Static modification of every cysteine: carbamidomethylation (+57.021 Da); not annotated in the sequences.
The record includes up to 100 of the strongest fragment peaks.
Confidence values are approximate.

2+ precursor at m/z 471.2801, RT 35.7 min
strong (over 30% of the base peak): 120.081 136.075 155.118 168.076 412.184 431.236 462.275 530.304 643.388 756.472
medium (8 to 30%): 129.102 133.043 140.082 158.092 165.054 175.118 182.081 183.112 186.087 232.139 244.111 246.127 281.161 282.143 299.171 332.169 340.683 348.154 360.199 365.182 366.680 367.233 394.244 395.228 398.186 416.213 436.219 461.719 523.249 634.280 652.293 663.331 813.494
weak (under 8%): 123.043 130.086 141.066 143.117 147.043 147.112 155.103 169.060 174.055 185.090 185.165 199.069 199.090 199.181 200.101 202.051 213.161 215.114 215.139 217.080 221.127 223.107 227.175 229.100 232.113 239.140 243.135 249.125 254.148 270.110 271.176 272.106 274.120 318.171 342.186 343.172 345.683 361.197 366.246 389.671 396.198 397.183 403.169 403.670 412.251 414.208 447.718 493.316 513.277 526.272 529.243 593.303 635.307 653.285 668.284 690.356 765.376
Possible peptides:
1. QGLLVAQGR | high, 99%
Modifications: none
Precursor mass error: +0.2 ppm
Cleavages seen: 8 of 8
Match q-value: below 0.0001
Taxon: Homo sapiens
Precursor neutral mass: 940.546 Da
Order taken from the database: none
What each peak is:
| m/z | ion |
|---|---|
| 175.118 | y1 |
| 232.139 | y2 |
| 360.199 | y3 |
| 431.236 | y4 |
| 530.304 | y5 |
| 643.388 | y6 |
| 756.472 | y7 |
| 813.494 | y8 |
| 186.087 | b2 |
| 299.171 | b3 |
| 412.251 | b4 |
| 215.114 | y2-NH3 |
| 342.186 | y3-H2O |
| 343.172 | y3-NH3 |
| 414.208 | y4-NH3 |
| 513.277 | y5-NH3 |
| 168.076 | b2-H2O |
| 169.060 | b2-NH3 |
| 281.161 | b3-H2O |
| 282.143 | b3-NH3 |
| 394.244 | b4-H2O |
| 395.228 | b4-NH3 |
| 493.316 | b5-H2O |
| 158.092 | a2 |
| 271.176 | a3 |
| 462.275 | precursor-H2O^2 |
| 185.165 | int(LV-CO) |
| 199.181 | int(LL-CO) |
| 200.101 | int(AQ) |
| 213.161 | int(LV) |
| 227.175 | int(LL) |

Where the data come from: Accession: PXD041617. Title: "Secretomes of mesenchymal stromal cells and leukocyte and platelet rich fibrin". Source organism: Homo sapiens. Experimental condition: material: L-PRF conditioned medium; extract: conditioned medium, 3 kDa ultrafiltration. Protease: trypsin. Peptides were fragmented with HCD and the spectra were recorded on LTQ Orbitrap Elite.